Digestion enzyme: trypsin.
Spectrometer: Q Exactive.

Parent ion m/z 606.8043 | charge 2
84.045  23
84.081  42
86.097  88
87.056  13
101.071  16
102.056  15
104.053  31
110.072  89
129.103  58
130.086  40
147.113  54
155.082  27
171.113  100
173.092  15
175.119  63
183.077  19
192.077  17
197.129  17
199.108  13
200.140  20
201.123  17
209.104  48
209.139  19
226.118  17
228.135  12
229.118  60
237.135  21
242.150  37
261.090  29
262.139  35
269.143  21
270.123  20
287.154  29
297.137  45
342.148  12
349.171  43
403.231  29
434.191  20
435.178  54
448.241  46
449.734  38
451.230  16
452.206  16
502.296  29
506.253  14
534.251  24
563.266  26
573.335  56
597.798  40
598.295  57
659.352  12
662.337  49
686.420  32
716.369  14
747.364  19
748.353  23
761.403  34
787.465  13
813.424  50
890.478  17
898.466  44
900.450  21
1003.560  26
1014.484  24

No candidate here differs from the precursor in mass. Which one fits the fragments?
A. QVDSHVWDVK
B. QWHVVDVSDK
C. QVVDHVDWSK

B fits best.

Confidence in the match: 0.99
Identified fragments:
147.113 → y(1)+
262.139 → y(2)+
349.171 → y(3)+
448.241 → y(4)+
563.266 → y(5)+
662.337 → y(6)+
761.403 → y(7)+
898.466 → y(8)+
449.734 → y(8)++
452.206 → b(3)+
129.103 → y(1)-H2O+
130.086 → y(1)-NH3+
297.137 → b(2)-H2O+
434.191 → b(3)-H2O+
435.178 → b(3)-NH3+
534.251 → b(4)-NH3+
101.071 → a(1)+
287.154 → a(2)+
597.798 → parent-H2O++
598.295 → parent-NH3++
209.139 → internal-HV-CO
237.135 → internal-HV
451.230 → internal-HVVD
84.045 → Q-NH3 immonium
84.081 → K-NH3 immonium
110.072 → H immonium
Probably co-isolated: LGAASPGPQTWK, charge 2, m/z 606.82; its peaks: b(2)+ 171.113, b(3)+ 242.150, y(5)+ 659.352, y(6)+ 716.369, y(7)+ 813.424